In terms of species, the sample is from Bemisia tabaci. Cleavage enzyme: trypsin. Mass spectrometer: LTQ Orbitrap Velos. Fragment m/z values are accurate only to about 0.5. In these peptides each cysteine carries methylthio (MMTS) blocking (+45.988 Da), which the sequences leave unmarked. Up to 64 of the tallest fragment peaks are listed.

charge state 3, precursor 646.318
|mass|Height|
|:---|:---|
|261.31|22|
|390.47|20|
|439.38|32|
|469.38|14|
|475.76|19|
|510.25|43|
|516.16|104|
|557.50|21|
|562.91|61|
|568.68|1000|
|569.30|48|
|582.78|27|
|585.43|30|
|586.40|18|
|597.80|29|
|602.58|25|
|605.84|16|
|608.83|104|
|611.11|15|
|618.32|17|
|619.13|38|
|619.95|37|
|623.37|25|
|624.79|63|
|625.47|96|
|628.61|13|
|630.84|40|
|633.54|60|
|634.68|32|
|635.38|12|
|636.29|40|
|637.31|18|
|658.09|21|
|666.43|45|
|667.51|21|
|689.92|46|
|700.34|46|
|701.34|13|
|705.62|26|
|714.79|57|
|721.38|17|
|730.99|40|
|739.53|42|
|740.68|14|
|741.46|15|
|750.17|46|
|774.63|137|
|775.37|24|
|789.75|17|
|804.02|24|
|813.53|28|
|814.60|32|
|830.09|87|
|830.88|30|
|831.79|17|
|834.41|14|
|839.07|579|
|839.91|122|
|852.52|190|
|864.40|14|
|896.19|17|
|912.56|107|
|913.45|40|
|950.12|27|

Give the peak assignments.
585.43: y5
700.34: y6 +D
813.53: y7 +L
557.50: y9²⁺ +YH
630.84: y10²⁺ +F
666.43: y11²⁺ +A
730.99: y12²⁺ +E
774.63: y13²⁺ +S
839.07: y14²⁺ +E
912.56: y15²⁺ +M(ox)
608.83: y15³⁺
261.31: b2 +IM(ox)
562.91: b9²⁺
830.09: y14-H2O²⁺
701.34: y6 iso1

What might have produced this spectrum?
IM(ox)ESEAFYHLDSPLIR, 99%